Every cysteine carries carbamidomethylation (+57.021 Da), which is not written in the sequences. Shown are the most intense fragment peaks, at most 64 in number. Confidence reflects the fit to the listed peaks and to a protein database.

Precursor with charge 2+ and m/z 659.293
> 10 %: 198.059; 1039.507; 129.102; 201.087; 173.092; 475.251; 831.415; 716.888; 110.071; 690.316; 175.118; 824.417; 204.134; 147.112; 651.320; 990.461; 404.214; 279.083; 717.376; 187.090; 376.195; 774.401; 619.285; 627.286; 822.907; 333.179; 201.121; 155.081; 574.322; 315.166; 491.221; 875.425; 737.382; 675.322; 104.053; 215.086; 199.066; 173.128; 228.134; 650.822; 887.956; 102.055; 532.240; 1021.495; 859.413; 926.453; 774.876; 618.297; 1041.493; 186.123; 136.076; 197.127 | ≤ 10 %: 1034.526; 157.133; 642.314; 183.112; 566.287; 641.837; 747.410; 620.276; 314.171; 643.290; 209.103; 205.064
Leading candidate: M[Oxidation]MGGTSYVAAEGK
Certainty: 60%
Other candidates: MM[Oxidation]GGTSYVAAEGK, probability 40%
These differ only in where the modification sits.
Fragment ions for the leading candidate: immonium E 102.055, immonium M 104.053, y1-H2O 129.102, immonium Y 136.076, y1 147.112, y2-H2O 186.123, y2 204.134, b2-CH4SO 215.086, b2 279.083, y3-H2O 315.166, y3 333.179, y4 404.214, y5 475.251, y6 574.322, y7 737.382, y8 824.417, y11-H2O 1021.495, y11 1039.507

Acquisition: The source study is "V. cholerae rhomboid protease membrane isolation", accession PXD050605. The sample analysed here came from Vibrio cholerae O1 biovar El Tor str. N16961. Cells lysed by French Press, membranes pelleted by ultracentrifugation, SDS-PAGE gel cut into 10 bands, in-gel trypsin digestion, nanoLC-MS/MS on Orbitrap Fusion Lumos, data-dependent acquisition. Recorded for this sample: strain: N16961; material: membrane fraction; fraction: gel band 10. Enzyme: trypsin. The peptides were measured on Orbitrap Fusion Lumos.